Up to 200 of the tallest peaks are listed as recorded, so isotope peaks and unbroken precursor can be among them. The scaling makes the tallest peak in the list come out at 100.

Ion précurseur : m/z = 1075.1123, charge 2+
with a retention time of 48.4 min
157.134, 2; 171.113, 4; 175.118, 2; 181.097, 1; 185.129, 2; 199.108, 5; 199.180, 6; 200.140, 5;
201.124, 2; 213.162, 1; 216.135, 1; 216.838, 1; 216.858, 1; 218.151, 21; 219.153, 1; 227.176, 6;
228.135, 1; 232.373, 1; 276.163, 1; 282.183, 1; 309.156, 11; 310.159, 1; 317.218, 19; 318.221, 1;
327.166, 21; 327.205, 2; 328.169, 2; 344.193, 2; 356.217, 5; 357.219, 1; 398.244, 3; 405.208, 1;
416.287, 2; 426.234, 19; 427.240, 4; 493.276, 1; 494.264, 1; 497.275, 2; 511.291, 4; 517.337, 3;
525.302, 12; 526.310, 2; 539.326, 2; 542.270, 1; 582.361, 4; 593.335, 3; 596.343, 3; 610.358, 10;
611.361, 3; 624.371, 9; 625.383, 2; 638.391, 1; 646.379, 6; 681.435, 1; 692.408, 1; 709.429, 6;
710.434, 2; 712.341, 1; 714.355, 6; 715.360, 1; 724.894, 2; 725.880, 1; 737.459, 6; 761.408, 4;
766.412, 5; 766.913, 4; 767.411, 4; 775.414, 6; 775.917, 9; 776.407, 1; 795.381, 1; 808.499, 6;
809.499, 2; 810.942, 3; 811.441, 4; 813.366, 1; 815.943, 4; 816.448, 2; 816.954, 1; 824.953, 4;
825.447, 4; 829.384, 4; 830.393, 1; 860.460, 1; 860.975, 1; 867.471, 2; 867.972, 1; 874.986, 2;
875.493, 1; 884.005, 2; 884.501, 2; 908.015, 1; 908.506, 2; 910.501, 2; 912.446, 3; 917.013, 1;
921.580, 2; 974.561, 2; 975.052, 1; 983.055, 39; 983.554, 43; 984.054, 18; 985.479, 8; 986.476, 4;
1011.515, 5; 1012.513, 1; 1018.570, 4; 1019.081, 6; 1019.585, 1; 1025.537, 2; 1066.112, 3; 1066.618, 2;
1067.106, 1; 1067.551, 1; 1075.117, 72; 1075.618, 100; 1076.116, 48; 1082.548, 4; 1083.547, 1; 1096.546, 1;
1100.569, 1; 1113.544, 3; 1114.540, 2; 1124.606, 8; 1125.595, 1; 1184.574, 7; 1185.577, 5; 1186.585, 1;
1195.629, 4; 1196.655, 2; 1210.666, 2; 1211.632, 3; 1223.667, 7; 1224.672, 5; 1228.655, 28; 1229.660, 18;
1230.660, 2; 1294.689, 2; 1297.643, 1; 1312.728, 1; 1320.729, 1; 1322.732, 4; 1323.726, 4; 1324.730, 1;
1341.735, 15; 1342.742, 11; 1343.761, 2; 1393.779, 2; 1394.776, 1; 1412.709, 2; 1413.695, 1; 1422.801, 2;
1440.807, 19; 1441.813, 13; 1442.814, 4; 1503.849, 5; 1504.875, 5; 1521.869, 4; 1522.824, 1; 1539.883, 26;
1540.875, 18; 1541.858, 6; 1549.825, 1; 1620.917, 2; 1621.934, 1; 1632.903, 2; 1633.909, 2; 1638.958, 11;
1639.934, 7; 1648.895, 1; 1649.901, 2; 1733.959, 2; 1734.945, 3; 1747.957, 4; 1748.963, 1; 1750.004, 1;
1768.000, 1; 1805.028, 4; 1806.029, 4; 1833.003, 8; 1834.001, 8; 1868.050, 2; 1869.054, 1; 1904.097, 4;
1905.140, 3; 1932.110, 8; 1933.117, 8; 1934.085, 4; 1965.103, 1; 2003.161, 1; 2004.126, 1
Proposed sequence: LAPTQVVVLPVRDDETVVAK (prob. 0.99)
Modifications: none
Elemental formula: C96H165N25O30
Monoisotopic mass: 2148.2154 Da
Error: -2.5 ppm
Backbone bonds with an ion: 15 of 19
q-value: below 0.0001
Source protein: Proline--tRNA ligase (proS, Q0RBM4)
Position in protein: 283-302
Order taken from the database: P10-D13, A19-K20
Annotated peaks: y2 = 218.15, y3 = 317.22, y4 = 416.29, y5 = 517.34, y6 = 646.38, y7 = 761.41, y11 = 1228.66, y12 = 1341.74, y13 = 1440.81, y14 = 1539.88, y15 = 1638.96, y16^2 = 884.01, y17 = 1868.05, y18 = 1965.10, y18^2 = 983.06, y19^2 = 1018.57, b2 = 185.13, b3 = 282.18, b5 = 511.29, b6 = 610.36, b7 = 709.43, b8 = 808.50, b9 = 921.58, b14 = 1503.85, b15 = 1632.90, b16 = 1733.96, b16^2 = 867.47, b17 = 1833.00, b17^2 = 917.01, b18 = 1932.11, y2-H2O = 200.14, y2-NH3 = 201.12, y11-H2O = 1210.67, y11-NH3 = 1211.63, y13-H2O = 1422.80, y14-H2O = 1521.87, y15-H2O = 1620.92, y16-NH3 = 1750.00, y18-NH3^2 = 974.56, b5-H2O = 493.28, b5-NH3 = 494.26, b6-NH3 = 593.34, b7-NH3 = 692.41, b17-H2O^2 = 908.02, a2 = 157.13, a6 = 582.36, a7 = 681.44, a17 = 1805.03, a18 = 1904.10, prec-H2O^2 = 1066.11, prec^2 = 1075.12, int VA = 171.11, int PT-H2O = 181.10, int PT = 199.11, int VL = 213.16, int QV = 228.14, int PTQ-H2O = 309.16, int PTQ = 327.17, int QVV = 327.21, int PTQV = 426.23, int PTQVV = 525.30, int PTQVVV = 624.37, y2 M+1 = 219.15, int PTQ-H2O M+1 = 310.16, y3 M+1 = 318.22, int PTQ M+1 = 328.17, int PTQV M+1 = 427.24, int PTQVV M+1 = 526.31, b6 M+1 = 611.36, b7 M+1 = 710.43, b8 M+1 = 809.50, b16^2 M+1 = 867.97, y16^2 M+1 = 884.50, y18^2 M+1 = 983.55, y18^2 M+2 = 984.05, prec-H2O^2 M+1 = 1066.62, prec^2 M+1 = 1075.62, prec^2 M+2 = 1076.12, y11 M+1 = 1229.66, y11 M+2 = 1230.66, y12 M+1 = 1342.74, y13 M+1 = 1441.81, y13 M+2 = 1442.81, y14 M+1 = 1540.88, y15-H2O M+1 = 1621.93, b15 M+1 = 1633.91, a17 M+1 = 1806.03, b17 M+1 = 1834.00, y17 M+1 = 1869.05, b18 M+1 = 1933.12

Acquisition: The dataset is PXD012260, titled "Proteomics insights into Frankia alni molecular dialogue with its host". Origin (species): Frankia alni ACN14a. Recorded for this sample: strain: ACN14a. The peptides come from proteins digested with trypsin. The instrument in this experiment was Q Exactive.